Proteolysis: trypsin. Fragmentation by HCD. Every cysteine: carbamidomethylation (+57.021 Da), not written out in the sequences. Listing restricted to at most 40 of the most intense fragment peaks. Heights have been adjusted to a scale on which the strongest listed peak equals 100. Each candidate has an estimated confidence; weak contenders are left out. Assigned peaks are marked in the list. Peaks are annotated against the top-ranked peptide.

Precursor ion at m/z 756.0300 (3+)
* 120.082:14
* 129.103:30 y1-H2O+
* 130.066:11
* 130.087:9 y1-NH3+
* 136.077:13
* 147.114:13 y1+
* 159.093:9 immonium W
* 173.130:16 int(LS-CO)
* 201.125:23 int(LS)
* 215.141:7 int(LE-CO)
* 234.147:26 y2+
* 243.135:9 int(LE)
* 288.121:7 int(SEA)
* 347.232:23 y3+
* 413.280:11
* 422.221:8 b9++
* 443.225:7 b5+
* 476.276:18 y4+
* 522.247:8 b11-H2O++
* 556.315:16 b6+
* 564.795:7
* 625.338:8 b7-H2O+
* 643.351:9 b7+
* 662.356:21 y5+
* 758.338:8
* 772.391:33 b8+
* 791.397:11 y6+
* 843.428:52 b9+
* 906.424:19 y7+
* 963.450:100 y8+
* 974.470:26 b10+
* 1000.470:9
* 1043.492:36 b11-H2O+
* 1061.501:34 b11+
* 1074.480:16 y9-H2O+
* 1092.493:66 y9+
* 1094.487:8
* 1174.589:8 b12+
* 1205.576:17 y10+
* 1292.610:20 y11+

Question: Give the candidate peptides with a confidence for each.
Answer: KEGGALSEAMSLEGDEWELSK
Chance of being right: 99%

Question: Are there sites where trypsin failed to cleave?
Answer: The peptide has 1, after K1.